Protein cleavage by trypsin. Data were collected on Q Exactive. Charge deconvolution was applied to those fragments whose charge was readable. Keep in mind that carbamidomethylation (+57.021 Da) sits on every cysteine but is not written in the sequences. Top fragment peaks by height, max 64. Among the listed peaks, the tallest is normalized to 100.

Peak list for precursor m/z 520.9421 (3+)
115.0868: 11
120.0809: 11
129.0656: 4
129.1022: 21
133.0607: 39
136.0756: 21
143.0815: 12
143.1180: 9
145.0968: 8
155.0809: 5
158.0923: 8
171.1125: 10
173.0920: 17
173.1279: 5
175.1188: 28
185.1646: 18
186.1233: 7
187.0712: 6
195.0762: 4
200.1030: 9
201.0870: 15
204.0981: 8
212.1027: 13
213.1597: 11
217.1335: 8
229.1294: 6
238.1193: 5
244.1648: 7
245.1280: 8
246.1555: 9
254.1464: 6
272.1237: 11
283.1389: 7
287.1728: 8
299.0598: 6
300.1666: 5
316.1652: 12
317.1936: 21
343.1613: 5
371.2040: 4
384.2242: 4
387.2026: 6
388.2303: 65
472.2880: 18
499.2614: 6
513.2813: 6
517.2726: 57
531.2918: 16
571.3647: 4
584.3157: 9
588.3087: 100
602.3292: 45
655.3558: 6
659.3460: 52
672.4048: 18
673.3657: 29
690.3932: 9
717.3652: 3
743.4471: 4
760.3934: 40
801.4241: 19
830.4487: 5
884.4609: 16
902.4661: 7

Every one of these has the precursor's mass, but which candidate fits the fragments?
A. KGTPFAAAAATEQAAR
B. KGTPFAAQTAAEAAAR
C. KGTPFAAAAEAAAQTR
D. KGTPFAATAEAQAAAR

Answer: B
Matched fragment ions of the b and y series: 9 for A, 16 for B, 7 for C and 10 for D.

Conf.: confident
Marked peaks:
588.3087 → y6
388.2303 → y4
517.2726 → y5
659.3460 → y7
602.3292 → b6
760.3934 → y8
673.3657 → b7
175.1188 → y1
317.1936 → y3
801.4241 → b8
173.0920 → int TA
884.4609 → b9-H2O
531.2918 → b5
201.0870 → int AE
143.0815 → int AA
316.1652 → int PFA
115.0868 → int AA-CO
120.0809 → imm F
272.1237 → int AAE
246.1555 → y2
584.3157 → b6-H2O
200.1030 → int AQ
145.0968 → int TA-CO
287.1728 → b3
217.1335 → int PF-CO
245.1280 → int PF
158.0923 → y1-NH3
186.1233 → b2
902.4661 → b9
229.1294 → y2-NH3
655.3558 → b7-H2O
513.2813 → b5-H2O
387.2026 → int PFAA
499.2614 → y5-H2O
155.0809 → int TA-H2O
343.1613 → int AAEA
300.1666 → y3-NH3
384.2242 → b4
371.2040 → y4-NH3